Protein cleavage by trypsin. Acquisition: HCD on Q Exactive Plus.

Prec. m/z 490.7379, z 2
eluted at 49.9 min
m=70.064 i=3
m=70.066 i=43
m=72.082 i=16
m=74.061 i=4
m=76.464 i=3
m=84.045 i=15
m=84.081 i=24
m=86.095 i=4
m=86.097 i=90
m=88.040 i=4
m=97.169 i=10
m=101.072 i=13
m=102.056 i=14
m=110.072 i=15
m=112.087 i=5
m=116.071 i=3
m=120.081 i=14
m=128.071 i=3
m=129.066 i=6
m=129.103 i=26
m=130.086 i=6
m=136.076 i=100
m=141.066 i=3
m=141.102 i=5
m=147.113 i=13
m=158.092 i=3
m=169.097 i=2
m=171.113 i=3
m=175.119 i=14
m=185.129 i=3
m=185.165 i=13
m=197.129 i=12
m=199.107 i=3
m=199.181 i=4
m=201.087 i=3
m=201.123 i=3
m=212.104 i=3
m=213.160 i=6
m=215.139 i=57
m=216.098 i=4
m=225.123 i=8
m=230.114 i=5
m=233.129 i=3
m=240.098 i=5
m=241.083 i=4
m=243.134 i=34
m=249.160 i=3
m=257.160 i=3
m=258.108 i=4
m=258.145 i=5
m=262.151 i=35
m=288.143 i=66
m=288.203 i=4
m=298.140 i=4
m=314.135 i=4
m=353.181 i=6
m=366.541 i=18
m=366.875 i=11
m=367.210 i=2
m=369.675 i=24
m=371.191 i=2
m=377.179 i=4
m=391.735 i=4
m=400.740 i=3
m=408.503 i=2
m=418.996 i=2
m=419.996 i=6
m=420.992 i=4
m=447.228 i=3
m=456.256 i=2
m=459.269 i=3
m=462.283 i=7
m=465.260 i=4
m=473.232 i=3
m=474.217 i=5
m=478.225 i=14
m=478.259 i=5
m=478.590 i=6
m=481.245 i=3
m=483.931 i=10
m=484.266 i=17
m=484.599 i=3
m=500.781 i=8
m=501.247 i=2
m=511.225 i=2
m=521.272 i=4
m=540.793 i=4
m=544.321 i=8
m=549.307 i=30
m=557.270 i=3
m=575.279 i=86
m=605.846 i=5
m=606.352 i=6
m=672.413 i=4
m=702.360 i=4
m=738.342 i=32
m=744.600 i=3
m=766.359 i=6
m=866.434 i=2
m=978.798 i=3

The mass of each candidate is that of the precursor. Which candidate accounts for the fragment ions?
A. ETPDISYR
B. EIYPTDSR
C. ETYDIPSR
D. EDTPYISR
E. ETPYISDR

Result: B, EIYPTDSR. b and y ions matched to peaks: 1 for A, 9 for B, 2 for C, 2 for D and 2 for E.

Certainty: very strong
Fragment matches: {"immonium P": 70.066, "immonium T": 74.061, "immonium E-H2O": 84.045, "immonium L/I": 86.097, "immonium D": 88.040, "a1": 102.056, "immonium R-NH3": 112.087, "immonium Y": 136.076, "y1-NH3": 158.092, "int PT-CO": 171.113, "y1": 175.119, "int PT": 199.107, "a2": 215.139, "b2-H2O": 225.123, "b2": 243.134, "y2": 262.151, "y5++": 288.143, "int PTD": 314.135, "y6++": 369.675, "y3": 377.179, "y4": 478.225, "y5-H2O": 557.270, "y5": 575.279, "y6": 738.342}